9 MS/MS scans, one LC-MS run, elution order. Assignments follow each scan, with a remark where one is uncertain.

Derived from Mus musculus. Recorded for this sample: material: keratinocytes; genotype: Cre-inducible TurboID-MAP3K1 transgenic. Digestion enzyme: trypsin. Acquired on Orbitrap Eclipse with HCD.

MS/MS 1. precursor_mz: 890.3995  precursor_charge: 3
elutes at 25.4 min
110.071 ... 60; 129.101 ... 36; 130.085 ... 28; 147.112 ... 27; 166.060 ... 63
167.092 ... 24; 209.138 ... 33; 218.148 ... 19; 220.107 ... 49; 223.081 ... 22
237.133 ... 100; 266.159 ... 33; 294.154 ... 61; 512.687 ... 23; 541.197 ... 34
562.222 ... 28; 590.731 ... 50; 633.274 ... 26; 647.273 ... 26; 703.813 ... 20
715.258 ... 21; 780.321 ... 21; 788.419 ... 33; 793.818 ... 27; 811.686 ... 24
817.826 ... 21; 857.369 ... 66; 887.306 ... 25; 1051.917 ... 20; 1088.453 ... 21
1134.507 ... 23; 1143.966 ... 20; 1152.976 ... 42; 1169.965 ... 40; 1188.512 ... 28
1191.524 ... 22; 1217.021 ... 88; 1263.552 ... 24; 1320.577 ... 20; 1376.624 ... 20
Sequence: none found

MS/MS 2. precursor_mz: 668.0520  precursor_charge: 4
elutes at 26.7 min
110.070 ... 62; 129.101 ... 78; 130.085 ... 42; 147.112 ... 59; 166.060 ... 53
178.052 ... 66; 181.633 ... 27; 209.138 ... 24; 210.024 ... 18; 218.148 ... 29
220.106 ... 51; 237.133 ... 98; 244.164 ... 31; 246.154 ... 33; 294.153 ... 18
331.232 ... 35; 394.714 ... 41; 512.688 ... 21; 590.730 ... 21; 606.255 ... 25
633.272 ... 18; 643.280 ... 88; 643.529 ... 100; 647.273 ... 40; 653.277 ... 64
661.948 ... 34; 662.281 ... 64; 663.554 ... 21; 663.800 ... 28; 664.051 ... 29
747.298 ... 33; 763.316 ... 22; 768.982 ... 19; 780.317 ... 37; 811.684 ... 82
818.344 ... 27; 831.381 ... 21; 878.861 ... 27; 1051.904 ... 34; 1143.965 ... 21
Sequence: no reliable match

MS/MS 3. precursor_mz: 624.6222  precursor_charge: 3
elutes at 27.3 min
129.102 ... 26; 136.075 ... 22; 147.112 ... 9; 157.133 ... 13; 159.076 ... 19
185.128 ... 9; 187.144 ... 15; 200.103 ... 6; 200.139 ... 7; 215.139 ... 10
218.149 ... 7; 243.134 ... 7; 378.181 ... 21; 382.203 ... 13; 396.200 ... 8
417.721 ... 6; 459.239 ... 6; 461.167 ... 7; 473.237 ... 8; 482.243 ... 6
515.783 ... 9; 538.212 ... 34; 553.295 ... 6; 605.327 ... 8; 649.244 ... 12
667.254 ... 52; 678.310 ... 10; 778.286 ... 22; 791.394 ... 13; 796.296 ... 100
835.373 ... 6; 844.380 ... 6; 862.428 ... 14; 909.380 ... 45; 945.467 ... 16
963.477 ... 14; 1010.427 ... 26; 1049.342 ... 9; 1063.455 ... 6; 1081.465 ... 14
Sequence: LAKEYE(+57.02)ATLEEC(+57.02)C(+57.02)AK
Confidence: 0.80
Annotated peaks:
129.102	y_1-H2O
136.075	immonium Y
147.112	y_1
157.133	a_2
185.128	b_2
187.144	internal-TL-CO
200.139	y_2-H2O
215.139	internal-TL
218.149	y_2
243.134	internal-LE
378.181	y_3
396.200	b_6++
473.237	b_8-H2O++
482.243	b_8++
538.212	y_4
605.327	b_5
649.244	y_5-H2O
667.254	y_5
778.286	y_6-H2O
791.394	b_6
796.296	y_6
862.428	b_7
909.380	y_7
945.467	b_8-H2O
963.477	b_8
1010.427	y_8
1063.455	y_9-H2O
1081.465	y_9

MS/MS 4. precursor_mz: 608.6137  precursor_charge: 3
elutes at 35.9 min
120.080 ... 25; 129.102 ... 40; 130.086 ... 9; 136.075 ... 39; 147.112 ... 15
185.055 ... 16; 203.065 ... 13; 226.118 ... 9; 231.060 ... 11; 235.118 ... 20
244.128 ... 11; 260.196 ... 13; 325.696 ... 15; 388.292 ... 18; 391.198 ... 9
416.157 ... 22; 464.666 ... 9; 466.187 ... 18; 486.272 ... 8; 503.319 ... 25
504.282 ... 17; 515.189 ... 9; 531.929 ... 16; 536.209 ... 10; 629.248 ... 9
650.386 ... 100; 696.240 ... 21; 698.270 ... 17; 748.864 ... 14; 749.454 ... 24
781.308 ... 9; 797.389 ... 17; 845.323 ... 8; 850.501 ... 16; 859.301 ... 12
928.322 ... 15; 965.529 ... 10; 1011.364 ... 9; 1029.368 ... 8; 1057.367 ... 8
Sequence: DDPHAC(+57.02)YS(+27.99)TVFDKLK
Confidence: 0.85
Next best: DDPHAC(+57.02)YST(+27.99)VFDKLK, 0.05
Localization is not certain.
Modifications: carbamidomethylation on C6 and formylation on S8; Monoisotopic mass: 1822.8196 Da; Matched intensity: 80%; Bond coverage: 12 of 14; Protein match: Albumin (ALB, P02769); Stretches of unproven order: H4-A5
Annotated peaks, taking the likeliest candidate:
120.080	immonium F
129.102	y_1-H2O
130.086	y_1-NH3
136.075	immonium Y
147.112	y_1
203.065	a_2
231.060	b_2
235.118	internal-PH
244.128	internal-DK
260.196	y_2
325.696	y_5++
388.292	y_3
391.198	internal-FDK
466.187	internal-PHAC(+57.02)
503.319	y_4
504.282	internal-FDKL
531.929	y_13+++
536.209	b_5
629.248	internal-PHAC(+57.02)Y
650.386	y_5
696.240	b_6
748.864	y_12++
749.454	y_6
797.389	y_13++
850.501	y_7
859.301	b_7
965.529	y_8
1057.367	b_9-H2O

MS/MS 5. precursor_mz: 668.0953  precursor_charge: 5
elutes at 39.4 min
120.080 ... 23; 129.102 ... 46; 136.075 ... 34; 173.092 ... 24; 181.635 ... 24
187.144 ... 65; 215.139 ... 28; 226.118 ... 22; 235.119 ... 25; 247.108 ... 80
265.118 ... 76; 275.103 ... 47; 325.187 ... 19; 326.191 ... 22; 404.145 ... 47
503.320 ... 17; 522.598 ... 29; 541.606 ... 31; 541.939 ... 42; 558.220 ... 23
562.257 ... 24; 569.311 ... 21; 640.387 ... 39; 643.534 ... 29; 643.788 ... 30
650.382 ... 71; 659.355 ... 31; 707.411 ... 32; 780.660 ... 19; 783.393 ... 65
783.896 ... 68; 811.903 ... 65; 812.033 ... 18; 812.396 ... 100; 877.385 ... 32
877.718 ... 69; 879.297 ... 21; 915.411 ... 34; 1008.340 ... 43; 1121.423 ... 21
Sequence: EYEATLEEC(+57.02)C(+57.02)AKDDPH(+57.02)AC(+57.02)YSTVFDKLK
Confidence: 0.10
Next best: EYEATLEEC(+57.02)C(+57.02)AKD(+57.02)DPHAC(+57.02)YSTVFDKLK, 0.05; EYEATLEEC(+57.02)C(+57.02)AKDD(+57.02)PHAC(+57.02)YSTVFDKLK, 0.05; EYEATLE(+57.02)EC(+57.02)C(+57.02)AKDDPHAC(+57.02)YSTVFDKLK, 0.05
Localization is not certain.
Annotated peaks, taking the likeliest candidate:
120.080	immonium F
129.102	y_1-H2O
136.075	immonium Y
265.118	a_2
275.103	b_2-H2O
404.145	b_3-H2O
503.320	y_4
541.606	y_13+++
541.939	y_13+++ M+1
650.382	y_5
811.903	y_13++
877.385	y_21+++
877.718	y_21+++ M+1

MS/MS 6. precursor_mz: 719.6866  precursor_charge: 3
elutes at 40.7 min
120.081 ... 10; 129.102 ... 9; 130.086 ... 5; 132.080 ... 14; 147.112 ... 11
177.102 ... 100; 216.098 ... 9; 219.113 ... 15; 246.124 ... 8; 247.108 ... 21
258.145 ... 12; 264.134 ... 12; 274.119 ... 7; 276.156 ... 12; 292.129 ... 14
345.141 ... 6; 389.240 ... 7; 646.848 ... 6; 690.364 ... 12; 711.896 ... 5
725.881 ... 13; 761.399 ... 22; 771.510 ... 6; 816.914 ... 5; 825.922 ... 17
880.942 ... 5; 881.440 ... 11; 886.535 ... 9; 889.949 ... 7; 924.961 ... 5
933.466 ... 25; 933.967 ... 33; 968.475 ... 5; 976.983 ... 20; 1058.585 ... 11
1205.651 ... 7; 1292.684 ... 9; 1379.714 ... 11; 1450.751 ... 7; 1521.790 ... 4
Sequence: (+57.02)-FSSQEAASSFGDDRLLIEK
Confidence: 0.80
Annotated peaks:
120.081	immonium F
129.102	y_1-H2O
130.086	y_1-NH3
147.112	y_1
177.102	a_1
216.098	internal-SQ
258.145	y_2-H2O
264.134	a_2
274.119	b_2-H2O
276.156	y_2
292.129	b_2
345.141	internal-SQE
389.240	y_3
646.848	y_11++
690.364	y_12++
725.881	y_13++
761.399	y_14++
771.510	y_6
816.914	y_15-H2O++
825.922	y_15++
880.942	y_16-H2O++
881.440	y_16-NH3++
886.535	y_7
889.949	y_16++
924.961	y_17-NH3++
933.466	y_17++
933.967	y_17++ M+1
968.475	y_18-NH3++
976.983	y_18++
1058.585	y_9
1205.651	y_10
1292.684	y_11
1379.714	y_12
1450.751	y_13
1521.790	y_14

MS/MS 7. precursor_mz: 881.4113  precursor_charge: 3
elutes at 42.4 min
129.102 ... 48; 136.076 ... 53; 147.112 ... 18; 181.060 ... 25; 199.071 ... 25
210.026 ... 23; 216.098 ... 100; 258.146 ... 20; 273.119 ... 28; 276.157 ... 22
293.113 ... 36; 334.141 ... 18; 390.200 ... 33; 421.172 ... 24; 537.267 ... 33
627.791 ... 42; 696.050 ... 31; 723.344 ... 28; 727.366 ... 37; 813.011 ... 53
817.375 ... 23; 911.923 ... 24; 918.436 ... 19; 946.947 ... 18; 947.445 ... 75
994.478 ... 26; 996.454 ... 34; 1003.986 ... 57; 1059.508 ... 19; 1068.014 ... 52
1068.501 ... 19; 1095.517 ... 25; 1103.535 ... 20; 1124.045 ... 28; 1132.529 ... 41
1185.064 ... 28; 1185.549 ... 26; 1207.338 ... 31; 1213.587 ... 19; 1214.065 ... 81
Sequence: SQYEQLAEQNRK(+58.01)DAEAWFNEK
Confidence: 0.65
Annotated peaks:
129.102	y_1-H2O
136.076	immonium Y
147.112	y_1
199.071	b_2-NH3
216.098	b_2
258.146	y_2-H2O
276.157	y_2
293.113	internal-YE
390.200	y_3
421.172	internal-QYE
537.267	y_4
723.344	y_5
911.923	y_14++
947.445	y_15++
994.478	y_8
1003.986	y_16++
1059.508	y_17-NH3++
1068.014	y_17++
1132.529	y_18++
1214.065	y_19++

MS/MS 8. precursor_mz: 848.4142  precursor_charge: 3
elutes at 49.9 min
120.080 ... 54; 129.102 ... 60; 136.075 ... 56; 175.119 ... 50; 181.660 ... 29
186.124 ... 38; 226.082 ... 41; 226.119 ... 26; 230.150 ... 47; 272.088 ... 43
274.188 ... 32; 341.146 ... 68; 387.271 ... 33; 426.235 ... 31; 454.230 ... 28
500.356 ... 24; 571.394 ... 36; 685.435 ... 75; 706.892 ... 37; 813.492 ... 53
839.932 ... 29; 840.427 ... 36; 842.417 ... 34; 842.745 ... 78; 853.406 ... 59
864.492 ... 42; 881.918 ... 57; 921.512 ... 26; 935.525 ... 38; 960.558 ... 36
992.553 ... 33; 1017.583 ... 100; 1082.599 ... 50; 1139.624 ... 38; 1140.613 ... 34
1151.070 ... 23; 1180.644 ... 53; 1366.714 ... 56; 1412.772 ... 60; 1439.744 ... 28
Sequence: QNC(+57.02)DQFEK(+14.02)LGEYGFQNALIVR
Confidence: 0.45
Next best: QNC(+57.02)DQFE(+14.02)KLGEYGFQNALIVR, 0.25; QNC(+57.02)D(+14.02)QFEKLGEYGFQNALIVR, 0.15
Localization is not certain.
Protein match: Albumin (ALB, P02769)
Annotated peaks, taking the likeliest candidate:
120.080	immonium F
136.075	immonium Y
175.119	y_1
226.082	b_2-NH3
274.188	y_2
387.271	y_3
500.356	y_4
571.394	y_5
685.435	y_6
813.492	y_7
842.417	prec-H2O+++
842.745	prec-NH3+++
960.558	y_8
1017.583	y_9
1151.070	y_19++
1180.644	y_10
1366.714	y_12

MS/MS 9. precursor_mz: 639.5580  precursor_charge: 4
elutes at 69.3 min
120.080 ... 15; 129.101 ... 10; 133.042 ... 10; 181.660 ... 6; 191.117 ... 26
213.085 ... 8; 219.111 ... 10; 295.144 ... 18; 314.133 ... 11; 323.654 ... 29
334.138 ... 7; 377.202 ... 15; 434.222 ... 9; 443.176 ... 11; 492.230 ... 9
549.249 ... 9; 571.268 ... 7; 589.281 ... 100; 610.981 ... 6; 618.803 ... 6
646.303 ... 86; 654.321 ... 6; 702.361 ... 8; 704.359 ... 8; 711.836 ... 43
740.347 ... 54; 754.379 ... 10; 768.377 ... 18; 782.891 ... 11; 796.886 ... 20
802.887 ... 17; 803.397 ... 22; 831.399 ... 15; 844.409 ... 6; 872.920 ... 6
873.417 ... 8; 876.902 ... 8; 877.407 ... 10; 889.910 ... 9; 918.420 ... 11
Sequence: none found